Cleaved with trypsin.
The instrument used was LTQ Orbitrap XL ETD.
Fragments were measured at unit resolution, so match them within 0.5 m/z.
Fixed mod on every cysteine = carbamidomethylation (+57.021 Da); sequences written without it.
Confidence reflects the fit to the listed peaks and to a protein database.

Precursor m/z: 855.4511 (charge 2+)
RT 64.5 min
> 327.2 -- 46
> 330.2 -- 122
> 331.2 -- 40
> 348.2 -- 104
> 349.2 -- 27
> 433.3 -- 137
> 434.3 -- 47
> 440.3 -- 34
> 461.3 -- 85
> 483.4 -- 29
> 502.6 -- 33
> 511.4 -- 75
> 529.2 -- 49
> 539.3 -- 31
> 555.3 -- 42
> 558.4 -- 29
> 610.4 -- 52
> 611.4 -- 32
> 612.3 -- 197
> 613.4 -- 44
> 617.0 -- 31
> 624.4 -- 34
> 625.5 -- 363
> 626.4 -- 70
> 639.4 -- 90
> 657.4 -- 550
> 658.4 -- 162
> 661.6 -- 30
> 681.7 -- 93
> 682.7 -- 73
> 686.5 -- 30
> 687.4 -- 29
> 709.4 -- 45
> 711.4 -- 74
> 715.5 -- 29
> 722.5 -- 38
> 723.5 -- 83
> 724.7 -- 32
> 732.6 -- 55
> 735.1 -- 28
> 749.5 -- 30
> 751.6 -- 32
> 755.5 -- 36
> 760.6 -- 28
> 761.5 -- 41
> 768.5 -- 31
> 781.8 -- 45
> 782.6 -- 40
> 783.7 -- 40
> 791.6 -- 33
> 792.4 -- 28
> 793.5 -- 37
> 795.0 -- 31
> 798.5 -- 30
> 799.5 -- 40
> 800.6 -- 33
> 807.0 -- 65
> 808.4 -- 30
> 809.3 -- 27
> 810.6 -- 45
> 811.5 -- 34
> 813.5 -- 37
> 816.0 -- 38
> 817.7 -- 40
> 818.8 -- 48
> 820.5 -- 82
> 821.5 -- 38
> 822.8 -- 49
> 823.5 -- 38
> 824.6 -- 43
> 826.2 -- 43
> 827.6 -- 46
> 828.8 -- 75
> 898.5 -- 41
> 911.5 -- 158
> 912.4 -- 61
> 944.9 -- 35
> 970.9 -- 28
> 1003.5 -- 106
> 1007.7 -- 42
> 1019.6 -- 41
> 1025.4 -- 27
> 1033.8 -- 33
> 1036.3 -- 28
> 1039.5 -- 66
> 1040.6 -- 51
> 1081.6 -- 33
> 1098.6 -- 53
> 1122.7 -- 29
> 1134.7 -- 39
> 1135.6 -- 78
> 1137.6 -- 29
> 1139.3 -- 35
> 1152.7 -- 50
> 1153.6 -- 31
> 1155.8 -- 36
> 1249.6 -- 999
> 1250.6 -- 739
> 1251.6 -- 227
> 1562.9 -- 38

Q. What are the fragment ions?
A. y4+ 555.3; y5+ 612.3; y6+ 711.4; y8+ 911.5; y9+ 1039.5; y10+ 1152.7; y11+ 1249.6; y11++ 625.5; y12++ 681.7; b3+ 348.2; b4+ 461.3; b5+ 558.4; b10+ 1098.6; b11+ 1155.8; y10-H2O+ 1134.7; y10-NH3+ 1135.6; b3-H2O+ 330.2; b10-NH3+ 1081.6; b11-H2O+ 1137.6; a4+ 433.3; y5+ isotope 613.4; y8+ isotope 912.4; y9+ isotope 1040.6; y10+ isotope 1153.6; y11+ isotope 1250.6

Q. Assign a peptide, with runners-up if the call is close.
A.
1. LSFIPLQAEVGCTFK	high, 99%

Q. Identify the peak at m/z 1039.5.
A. m/z 1039.5: y9+, the last 9 residues (QAEVGCTFK), charge 1+.

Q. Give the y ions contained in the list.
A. y4, y5, y6, y8, y9, y10, y11 and y12.